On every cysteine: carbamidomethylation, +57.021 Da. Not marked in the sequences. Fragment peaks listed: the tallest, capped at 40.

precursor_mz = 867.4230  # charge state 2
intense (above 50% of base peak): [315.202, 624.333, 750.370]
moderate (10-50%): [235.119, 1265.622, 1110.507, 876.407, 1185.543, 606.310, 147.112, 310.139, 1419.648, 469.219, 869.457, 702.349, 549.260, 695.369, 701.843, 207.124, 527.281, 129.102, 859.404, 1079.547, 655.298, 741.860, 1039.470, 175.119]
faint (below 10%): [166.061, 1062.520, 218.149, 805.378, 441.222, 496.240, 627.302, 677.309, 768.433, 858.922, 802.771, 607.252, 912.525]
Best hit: AYPHWQQQAPPDPAK
Est. probability: 0.99
Formula: C80H112N22O22 | Error: -0.4 ppm | From protein: Far upstream element-binding protein 1 (FUBP1, Q96AE4) | Residues: 513-527 | Taxon: Homo sapiens | Residues the ladder does not order: A1-Y2, P11-D12
Labelled peaks: {"147.112": "y1", "218.149": "y2", "315.202": "y3", "527.281": "y5", "624.333": "y6", "695.369": "y7", "1079.547": "y10", "1265.622": "y11", "701.843": "y12++", "750.370": "y13++", "469.219": "b4", "655.298": "b5", "1039.470": "b8", "1110.507": "b9", "1419.648": "b12", "129.102": "y1-H2O", "1062.520": "y10-NH3", "741.860": "y13-NH3++", "441.222": "a4", "627.302": "a5", "207.124": "internal PH-CO", "235.119": "internal PH", "310.139": "internal PPD", "677.309": "internal PHWQQ", "702.349": "y12++ 13C"}

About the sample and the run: The sample was prepared from Homo sapiens. Experimental condition: strain: K562; treatment: none (nuclear proteome); extract: nuclear extract, FASP digest; method: label-free, SAX fractionation; fraction: SAX pH 11. Dissociation method: HCD.